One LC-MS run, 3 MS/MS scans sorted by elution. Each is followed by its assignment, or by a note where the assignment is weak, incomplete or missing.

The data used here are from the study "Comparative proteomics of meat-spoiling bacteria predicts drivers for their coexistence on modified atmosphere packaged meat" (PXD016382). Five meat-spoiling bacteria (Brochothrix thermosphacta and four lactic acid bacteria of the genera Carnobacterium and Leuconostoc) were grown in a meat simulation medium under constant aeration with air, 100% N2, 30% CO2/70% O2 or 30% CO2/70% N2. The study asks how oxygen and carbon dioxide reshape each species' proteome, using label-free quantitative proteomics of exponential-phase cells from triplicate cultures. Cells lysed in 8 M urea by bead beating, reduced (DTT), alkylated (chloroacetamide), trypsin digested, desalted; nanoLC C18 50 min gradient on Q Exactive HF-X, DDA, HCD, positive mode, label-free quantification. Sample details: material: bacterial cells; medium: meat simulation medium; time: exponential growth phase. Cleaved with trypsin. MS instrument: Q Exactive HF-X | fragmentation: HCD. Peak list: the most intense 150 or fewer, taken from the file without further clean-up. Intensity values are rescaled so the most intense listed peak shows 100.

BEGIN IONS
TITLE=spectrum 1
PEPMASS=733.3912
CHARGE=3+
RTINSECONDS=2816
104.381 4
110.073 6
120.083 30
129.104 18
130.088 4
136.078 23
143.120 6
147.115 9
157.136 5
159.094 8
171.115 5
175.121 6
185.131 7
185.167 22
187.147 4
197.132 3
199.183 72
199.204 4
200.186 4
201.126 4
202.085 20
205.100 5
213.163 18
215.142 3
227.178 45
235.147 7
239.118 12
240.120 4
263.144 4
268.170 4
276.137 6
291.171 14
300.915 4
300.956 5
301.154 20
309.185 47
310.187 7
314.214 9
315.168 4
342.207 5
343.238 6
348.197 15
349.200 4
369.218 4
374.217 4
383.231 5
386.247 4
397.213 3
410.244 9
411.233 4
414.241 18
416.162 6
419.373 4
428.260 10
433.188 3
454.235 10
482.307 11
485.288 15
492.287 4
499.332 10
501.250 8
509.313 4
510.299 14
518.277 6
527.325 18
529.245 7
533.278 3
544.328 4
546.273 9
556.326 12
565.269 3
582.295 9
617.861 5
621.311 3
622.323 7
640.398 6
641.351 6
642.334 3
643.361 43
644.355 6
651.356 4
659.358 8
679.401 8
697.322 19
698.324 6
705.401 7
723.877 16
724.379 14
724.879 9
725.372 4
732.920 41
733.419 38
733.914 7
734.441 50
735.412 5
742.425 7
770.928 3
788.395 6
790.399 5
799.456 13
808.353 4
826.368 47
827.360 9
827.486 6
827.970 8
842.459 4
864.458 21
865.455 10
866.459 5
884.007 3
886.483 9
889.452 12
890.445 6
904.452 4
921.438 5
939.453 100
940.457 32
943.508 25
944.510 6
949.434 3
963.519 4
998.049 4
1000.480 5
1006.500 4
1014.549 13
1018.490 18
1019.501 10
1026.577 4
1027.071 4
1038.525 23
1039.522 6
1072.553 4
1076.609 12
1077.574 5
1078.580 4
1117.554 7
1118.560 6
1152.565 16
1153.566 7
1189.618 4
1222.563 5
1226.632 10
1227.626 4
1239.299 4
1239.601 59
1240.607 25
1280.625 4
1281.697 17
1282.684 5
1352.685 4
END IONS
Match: FGGGN(-nh3)ILM(ox)KPAVAGSGVSAGGPVR 0.35
Ion assignments: 120.083 (imm F), 175.121 (y1), 205.100 (b2), 411.233 (y4-NH3), 416.162 (b5), 428.260 (y4), 485.288 (y5), 501.250 (a6), 529.245 (b6), 556.326 (y6), 641.351 (y15++), 642.334 (b7), 643.361 (y7), 705.401 (y16++), 725.372 (b8-CH4SO), 742.425 (y8), 799.456 (y9), 886.483 (y10), 943.508 (y11), 944.510 (y11 M+1), 1014.549 (y12), 1281.697 (y15)

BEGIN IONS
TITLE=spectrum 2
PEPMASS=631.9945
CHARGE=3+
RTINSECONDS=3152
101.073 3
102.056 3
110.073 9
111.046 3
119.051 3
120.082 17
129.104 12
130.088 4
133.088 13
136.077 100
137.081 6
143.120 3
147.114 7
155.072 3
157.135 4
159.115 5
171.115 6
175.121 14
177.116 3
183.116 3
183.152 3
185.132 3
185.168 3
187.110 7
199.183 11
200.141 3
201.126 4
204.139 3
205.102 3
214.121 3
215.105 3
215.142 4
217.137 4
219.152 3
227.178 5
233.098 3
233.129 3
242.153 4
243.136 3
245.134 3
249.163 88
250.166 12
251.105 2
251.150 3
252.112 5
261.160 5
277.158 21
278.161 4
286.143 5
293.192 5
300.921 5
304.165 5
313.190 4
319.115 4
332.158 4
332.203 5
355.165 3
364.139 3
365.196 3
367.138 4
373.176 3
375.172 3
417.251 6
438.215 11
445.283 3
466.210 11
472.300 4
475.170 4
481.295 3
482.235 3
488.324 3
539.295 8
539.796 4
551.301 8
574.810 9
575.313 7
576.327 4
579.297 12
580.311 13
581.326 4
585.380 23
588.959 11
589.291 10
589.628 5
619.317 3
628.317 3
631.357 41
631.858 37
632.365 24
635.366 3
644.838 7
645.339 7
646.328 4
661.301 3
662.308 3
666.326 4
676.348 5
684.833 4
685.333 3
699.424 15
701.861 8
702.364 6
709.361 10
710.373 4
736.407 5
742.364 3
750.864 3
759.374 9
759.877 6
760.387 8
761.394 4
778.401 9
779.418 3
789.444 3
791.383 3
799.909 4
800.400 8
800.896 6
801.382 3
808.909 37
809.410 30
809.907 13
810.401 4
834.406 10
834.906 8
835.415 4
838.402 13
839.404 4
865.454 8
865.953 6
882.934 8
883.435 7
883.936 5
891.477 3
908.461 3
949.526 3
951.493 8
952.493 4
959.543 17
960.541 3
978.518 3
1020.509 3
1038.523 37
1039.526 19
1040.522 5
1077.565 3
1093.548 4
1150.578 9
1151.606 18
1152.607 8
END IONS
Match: YIVDNHLSLEEYIER picked at isotope +1 0.99
Ion assignments: 102.056 (imm E), 110.073 (imm H), 136.077 (imm Y), 137.081 (imm Y M+1), 175.121 (y1), 183.116 (int LS-H2O), 187.110 (int VD-CO), 201.126 (int LS), 215.105 (int VD), 215.142 (int LE-CO), 243.136 (int LE), 249.163 (a2), 250.166 (a2 M+1), 252.112 (int NH), 277.158 (b2), 278.161 (b2 M+1), 304.165 (y2), 365.196 (int NHL), 367.138 (int DNH), 417.251 (y3), 466.210 (int VDNH), 580.311 (y4), 644.838 (y10++), 645.339 (y10++ M+1), 701.861 (y11++), 702.364 (y11++ M+1), 709.361 (y5), 742.364 (b6), 750.864 (y12-NH3++), 759.374 (y12++), 759.877 (y12++ M+1), 799.909 (y13-H2O++), 800.400 (y13-NH3++), 800.896 (y13-NH3++ M+1), 808.909 (y13++), 809.410 (y13++ M+1), 809.907 (y13++ M+2), 838.402 (y6), 839.404 (y6 M+1), 865.454 (y14++), 865.953 (y14++ M+1), 951.493 (y7), 952.493 (y7 M+1), 1020.509 (y8-H2O), 1038.523 (y8), 1039.526 (y8 M+1), 1040.522 (y8 M+2), 1151.606 (y9), 1152.607 (y9 M+1)

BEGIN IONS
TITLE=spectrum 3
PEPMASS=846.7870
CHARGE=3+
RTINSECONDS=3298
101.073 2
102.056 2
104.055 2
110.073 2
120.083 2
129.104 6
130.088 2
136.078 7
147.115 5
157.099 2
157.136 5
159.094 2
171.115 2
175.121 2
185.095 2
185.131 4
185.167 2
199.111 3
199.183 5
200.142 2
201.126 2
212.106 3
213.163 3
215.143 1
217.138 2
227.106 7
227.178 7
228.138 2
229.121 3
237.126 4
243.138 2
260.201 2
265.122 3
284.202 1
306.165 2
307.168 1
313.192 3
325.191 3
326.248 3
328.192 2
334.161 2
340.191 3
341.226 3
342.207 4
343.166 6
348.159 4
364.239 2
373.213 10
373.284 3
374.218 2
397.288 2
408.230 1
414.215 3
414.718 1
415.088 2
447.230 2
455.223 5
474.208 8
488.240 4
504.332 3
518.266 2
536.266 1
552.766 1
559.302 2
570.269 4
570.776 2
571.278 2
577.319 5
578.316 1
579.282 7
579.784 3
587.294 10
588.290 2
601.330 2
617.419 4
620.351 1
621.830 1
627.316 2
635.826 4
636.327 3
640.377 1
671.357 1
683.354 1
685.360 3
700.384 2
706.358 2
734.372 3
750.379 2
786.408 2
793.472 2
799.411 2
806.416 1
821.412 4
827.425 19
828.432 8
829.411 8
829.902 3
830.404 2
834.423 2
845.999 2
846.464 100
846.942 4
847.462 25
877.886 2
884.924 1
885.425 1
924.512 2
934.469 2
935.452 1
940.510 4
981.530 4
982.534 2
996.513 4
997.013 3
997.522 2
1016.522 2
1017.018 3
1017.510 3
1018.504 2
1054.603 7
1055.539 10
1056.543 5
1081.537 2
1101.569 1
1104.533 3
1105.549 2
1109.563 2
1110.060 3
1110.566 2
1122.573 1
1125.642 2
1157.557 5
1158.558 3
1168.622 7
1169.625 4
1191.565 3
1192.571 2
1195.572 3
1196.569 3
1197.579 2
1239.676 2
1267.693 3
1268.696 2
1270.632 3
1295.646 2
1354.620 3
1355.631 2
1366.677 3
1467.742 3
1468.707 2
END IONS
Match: IAKENENQTEIVLDLPEIDPEK picked at isotope +1 0.99
Ion assignments: 101.073 (imm Q), 102.056 (imm E), 129.104 (y1-H2O), 130.088 (y1-NH3), 147.115 (y1), 157.136 (a2), 185.131 (b2), 326.248 (int IVL), 328.192 (int VLD), 340.191 (int LPE), 342.207 (int EIV), 373.213 (y3), 374.218 (y3 M+1), 414.215 (y7++), 414.718 (y7++ M+1), 488.240 (y4), 579.282 (b10++), 579.784 (b10++ M+1), 601.330 (y5), 627.316 (b11-NH3++), 635.826 (b11++), 636.327 (b11++ M+1), 685.360 (b6), 799.411 (b14++), 827.425 (y7), 828.432 (y7 M+1), 940.510 (y8), 1055.539 (y9), 1056.543 (y9 M+1), 1157.557 (b10), 1158.558 (b10 M+1), 1168.622 (y10), 1169.625 (y10 M+1), 1267.693 (y11), 1268.696 (y11 M+1), 1270.632 (b11)